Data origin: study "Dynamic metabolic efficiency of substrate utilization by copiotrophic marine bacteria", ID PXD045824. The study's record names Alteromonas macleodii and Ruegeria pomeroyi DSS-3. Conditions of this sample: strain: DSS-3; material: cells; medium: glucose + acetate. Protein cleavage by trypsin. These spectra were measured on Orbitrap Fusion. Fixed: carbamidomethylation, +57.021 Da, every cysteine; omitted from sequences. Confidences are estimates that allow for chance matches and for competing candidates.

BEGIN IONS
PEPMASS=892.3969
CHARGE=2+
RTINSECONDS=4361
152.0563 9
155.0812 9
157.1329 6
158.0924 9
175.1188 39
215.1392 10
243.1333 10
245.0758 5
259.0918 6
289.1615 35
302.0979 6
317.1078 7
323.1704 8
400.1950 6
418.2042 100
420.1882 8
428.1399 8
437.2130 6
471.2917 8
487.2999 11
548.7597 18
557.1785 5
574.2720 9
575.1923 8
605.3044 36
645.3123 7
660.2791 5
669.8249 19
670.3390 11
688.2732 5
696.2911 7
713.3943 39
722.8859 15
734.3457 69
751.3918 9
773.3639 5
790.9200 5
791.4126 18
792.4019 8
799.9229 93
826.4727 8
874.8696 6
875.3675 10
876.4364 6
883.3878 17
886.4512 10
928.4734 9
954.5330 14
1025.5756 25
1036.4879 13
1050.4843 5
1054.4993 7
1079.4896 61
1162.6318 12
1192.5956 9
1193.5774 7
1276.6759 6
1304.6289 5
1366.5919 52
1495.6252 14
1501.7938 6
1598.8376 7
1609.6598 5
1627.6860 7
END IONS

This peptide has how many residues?
Residues: 16.

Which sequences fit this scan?
1. GSGDEEIPFRYDEGGR (prob. 99%)

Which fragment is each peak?
418.20 → y4
734.35 → y12++
1079.49 → y9-NH3
1366.59 → b12
175.12 → y1
605.30 → y10++
289.16 → y3
669.82 → y11++
548.76 → y9++
883.39 → parent-H2O++
1495.63 → b13
215.14 → EI-CO internal
243.13 → EI internal
158.09 → y1-NH3
575.19 → b6
428.14 → b5-H2O
696.29 → y6
317.11 → b4
400.20 → y4-H2O
302.10 → GDE internal
259.09 → EE internal
557.18 → b6-H2O
660.28 → a7
1609.66 → b15
688.27 → b7
245.08 → DE internal

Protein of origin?
UvrABC system protein A (uvrA, Q5LRB1, Ruegeria pomeroyi), residues 374 to 389.

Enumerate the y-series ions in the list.
y1, y3, y4, y6, y9, y10, y11 and y12.

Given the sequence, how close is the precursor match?
Using the theoretical m/z of 892.3977, one obtains an error of -0.9 ppm.

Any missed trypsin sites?
The sequence shows 1: after R10.